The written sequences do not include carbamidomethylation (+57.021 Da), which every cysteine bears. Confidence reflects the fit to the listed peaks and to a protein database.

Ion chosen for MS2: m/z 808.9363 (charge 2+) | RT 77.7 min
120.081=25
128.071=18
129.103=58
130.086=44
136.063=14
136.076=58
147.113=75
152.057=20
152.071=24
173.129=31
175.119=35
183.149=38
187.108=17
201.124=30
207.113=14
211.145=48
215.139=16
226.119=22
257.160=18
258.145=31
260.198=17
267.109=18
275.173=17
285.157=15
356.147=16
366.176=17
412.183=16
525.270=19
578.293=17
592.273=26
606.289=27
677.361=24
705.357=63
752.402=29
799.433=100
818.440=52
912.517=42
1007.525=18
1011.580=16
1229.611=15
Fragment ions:
m/z 147.113: y(1) +K
m/z 275.173: y(2) +Q
m/z 799.433: y(8)
m/z 912.517: y(9) +I
m/z 1011.580: y(10) +V
m/z 752.402: y(14)++
m/z 211.145: b(2) +LP
m/z 606.289: b(5) +EEH
m/z 705.357: b(6) +V
m/z 818.440: b(7) +I
m/z 1229.611: b(12)
m/z 129.103: y(1)-H2O
m/z 130.086: y(1)-NH3
m/z 257.160: y(2)-H2O
m/z 258.145: y(2)-NH3
m/z 183.149: a(2)
m/z 578.293: a(5)
m/z 677.361: a(6)
m/z 226.119: PAG internal
m/z 267.109: EH internal
m/z 356.147: PEE internal
m/z 366.176: EHV internal
m/z 412.183: PAGGE internal
m/z 525.270: PAGGEL internal
m/z 592.273: PEEHV internal
Shortlist:
  LPEEHVIPAGGELQK	99%
Elemental formula: C72H117N19O23
Calculated monoisotopic mass: 1615.8570 Da
Error: +0.7 ppm
Cleavages seen: 8 of 14
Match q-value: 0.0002
Measured neutral mass: 1615.858 Da
Order not shown by the fragments: E3-H5, P8-E12

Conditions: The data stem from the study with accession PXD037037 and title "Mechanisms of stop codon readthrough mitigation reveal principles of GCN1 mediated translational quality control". Organisms in this study: Caenorhabditis elegans and Homo sapiens. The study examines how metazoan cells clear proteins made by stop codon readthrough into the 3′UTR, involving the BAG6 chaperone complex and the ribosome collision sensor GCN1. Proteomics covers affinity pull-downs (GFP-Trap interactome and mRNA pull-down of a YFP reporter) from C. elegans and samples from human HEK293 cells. Proteins were digested with trypsin. The instrument in this experiment was Q Exactive HF; ions were fragmented by HCD.